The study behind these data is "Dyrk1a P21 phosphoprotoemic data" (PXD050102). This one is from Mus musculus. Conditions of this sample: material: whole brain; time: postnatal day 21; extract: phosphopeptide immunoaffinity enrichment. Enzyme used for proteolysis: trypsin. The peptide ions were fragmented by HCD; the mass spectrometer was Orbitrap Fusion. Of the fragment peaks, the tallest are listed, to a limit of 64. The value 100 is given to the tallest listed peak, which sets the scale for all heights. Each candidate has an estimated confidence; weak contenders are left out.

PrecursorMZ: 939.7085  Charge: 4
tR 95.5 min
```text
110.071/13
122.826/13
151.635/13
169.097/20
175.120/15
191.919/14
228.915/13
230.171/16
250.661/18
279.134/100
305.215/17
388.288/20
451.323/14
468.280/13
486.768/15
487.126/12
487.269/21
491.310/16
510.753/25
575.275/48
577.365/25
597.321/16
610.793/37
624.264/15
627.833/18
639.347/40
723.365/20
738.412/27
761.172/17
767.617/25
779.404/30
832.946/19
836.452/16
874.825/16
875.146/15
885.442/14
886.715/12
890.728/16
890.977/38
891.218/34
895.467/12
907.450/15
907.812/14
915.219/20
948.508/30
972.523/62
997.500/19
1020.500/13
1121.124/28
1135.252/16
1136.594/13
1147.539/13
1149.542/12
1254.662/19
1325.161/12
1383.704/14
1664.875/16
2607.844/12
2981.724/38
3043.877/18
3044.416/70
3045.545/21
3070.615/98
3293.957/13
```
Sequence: (tmtpro)-YEGS(ph)IS(ph)DEAVSGK(tmtpro)PAIEGPQPHVYTISR - 0.85 or none of these - 0.15
Modifications: a TMTpro tag on the N-terminus, phosphorylation on S4, phosphorylation on S6 and a TMTpro tag on K13; Molecular formula: C147[13C]14H255N37[15N]4O57P2; Theoretical neutral mass: 3754.8142 Da; Precursor mass error: -2.5 ppm; Share of listed intensity explained: 29%; Bond coverage: 10 of 27; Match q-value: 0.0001; Source protein: NMDA receptor synaptonuclear signaling and neuronal migration factor (Nsmf, Q99NF2); Protein positions: 79-106; Taxon: Mus musculus; Neutral mass: 3754.805 Da
What each peak is:
* 110.07 = immonium H
* 175.12 = y1
* 305.22 = cleaved tag
* 468.28 = b1
* 486.77 = y8²⁺
* 577.37 = SGK(tmtpro) internal
* 597.32 = b2
* 627.83 = y11²⁺
* 639.35 = y5
* 723.37 = b4-H3PO4
* 738.41 = y6
* 832.95 = y15²⁺
* 836.45 = b5-H3PO4
* 915.22 = prec-H3PO4⁴⁺
* 972.52 = y8
* 997.50 = b13-H3PO4²⁺
* 1121.12 = y18²⁺
* 1254.66 = y11
* 1383.70 = y12
* 1664.88 = y15